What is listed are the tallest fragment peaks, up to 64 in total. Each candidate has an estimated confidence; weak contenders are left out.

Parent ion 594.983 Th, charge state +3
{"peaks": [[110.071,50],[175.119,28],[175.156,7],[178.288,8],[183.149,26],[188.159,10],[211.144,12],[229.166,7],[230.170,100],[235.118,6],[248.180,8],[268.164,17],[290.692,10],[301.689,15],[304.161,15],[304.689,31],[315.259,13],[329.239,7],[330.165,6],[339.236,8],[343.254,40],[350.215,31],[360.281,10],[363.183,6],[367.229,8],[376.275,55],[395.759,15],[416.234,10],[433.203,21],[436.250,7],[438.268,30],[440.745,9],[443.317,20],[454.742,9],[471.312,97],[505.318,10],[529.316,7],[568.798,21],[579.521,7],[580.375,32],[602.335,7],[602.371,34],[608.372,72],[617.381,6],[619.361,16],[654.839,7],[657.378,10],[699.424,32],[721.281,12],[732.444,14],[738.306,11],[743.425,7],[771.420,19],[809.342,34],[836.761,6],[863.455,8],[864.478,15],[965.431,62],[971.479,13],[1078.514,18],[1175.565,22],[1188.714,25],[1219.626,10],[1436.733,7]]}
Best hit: [+229.1629]-LQHPLGVAW[+3.9949]DEER - fairly confident, 90%
Modified residues: a TMT 6/10/11-plex tag on the N-terminus and oxidation to kynurenine on W9; Bonds covered: 11 of 12; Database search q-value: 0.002; Stretches of unproven order: W9-D10
Marked peaks:
ion	m/z
H immonium	110.071
y_1+	175.119
int PL-CO	183.149
int PL	211.144
whole tag	230.170
int HP	235.118
int PLG	268.164
y_2+	304.161
b_3++	304.689
a_1+	315.259
b_1+	343.254
y_3+	433.203
b_6++	438.268
a_2+	443.317
b_2+	471.312
a_3+	580.375
b_3+	608.372
y_5-NH3+	721.281
y_5+	738.306
y_6+	809.342
y_8+	965.431
y_9+	1078.514
y_10+	1175.565

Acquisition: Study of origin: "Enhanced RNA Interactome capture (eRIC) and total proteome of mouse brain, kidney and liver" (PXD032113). The sample was sourced from Mus musculus. Ex vivo enhanced RNA interactome capture (eRIC) was used to define the RNA-bound proteomes of mouse brain, kidney and liver, comparing UV-crosslinked organ cryosections with non-crosslinked controls and with the total proteome input. Organ cryosections UV-crosslinked (254 nm) or not, lysed, poly(A) RNPs captured on LNA2.T beads and RNase-eluted; SP3 digestion, TMT10plex labelling, high-pH fractionation; nano-LC C18 on Orbitrap Fusion Lumos, positive DDA. Sample details: strain: C57BL/6J; genotype: wild type. The peptides result from digestion with trypsin. Spectra were acquired on Orbitrap Fusion Lumos.